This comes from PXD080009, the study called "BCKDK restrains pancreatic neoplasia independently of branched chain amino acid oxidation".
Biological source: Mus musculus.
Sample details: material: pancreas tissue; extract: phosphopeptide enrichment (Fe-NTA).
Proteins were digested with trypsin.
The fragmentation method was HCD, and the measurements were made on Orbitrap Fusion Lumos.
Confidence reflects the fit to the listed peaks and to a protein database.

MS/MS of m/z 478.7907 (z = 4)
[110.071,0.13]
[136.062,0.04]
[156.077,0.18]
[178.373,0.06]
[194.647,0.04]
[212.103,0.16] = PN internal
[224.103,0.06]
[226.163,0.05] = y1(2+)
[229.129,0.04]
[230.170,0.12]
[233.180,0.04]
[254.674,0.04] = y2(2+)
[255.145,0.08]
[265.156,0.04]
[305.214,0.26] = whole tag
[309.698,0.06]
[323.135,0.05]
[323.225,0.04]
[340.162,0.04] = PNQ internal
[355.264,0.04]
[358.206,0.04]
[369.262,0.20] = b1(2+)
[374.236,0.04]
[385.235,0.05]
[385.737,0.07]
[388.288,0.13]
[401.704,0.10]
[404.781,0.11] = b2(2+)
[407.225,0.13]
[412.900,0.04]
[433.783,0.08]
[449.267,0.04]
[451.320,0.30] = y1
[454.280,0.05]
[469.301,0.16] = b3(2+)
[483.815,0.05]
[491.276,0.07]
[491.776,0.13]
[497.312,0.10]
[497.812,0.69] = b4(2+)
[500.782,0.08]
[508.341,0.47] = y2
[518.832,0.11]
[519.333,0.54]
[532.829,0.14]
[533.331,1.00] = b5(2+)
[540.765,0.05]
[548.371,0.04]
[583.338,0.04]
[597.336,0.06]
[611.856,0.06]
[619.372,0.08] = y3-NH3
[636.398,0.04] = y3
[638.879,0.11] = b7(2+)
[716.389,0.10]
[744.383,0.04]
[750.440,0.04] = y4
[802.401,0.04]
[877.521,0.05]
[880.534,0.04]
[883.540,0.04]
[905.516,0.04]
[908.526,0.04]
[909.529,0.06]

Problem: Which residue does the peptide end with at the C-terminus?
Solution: Lysine, written K.

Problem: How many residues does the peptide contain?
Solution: The peptide has 10 residues.

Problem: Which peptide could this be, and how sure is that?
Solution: (tmtpro)-K(tmtpro)AEGAPNQGK(tmtpro) 99%